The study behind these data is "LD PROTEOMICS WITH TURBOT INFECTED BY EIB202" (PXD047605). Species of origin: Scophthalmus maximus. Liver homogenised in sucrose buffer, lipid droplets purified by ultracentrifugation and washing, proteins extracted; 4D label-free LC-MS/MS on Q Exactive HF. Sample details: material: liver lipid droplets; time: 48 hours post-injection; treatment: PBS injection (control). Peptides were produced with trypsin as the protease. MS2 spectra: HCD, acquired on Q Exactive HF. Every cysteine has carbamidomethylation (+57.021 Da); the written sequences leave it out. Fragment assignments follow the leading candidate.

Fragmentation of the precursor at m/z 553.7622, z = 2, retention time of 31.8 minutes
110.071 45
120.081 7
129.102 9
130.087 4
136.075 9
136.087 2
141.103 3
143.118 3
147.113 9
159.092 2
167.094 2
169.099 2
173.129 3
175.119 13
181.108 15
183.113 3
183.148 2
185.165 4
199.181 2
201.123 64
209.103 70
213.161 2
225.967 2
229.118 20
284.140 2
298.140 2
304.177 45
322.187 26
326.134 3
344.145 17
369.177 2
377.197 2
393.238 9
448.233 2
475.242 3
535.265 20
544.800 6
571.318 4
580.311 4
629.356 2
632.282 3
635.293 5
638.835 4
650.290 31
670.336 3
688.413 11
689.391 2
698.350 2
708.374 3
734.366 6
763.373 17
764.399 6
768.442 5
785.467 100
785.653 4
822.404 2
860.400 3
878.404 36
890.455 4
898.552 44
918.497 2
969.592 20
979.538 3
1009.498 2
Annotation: 175.12: y1 | 201.12: a2 | 229.12: b2 | 326.13: b3-18 | 344.15: b3 | 377.20: y3 | 448.23: y4 | 535.27: y5 | 632.28: y6-18 | 650.29: y6 | 763.37: y7 | 860.40: y8-18 | 878.40: y8
Peptide: DLDLDSAAMR 0.99
Elemental formula: C44H75N13O18S; Theoretical neutral mass: 1105.5074 Da; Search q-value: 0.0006; Measured neutral mass: 1105.510 Da; Residues the ladder does not order: D1-L2, A8-M9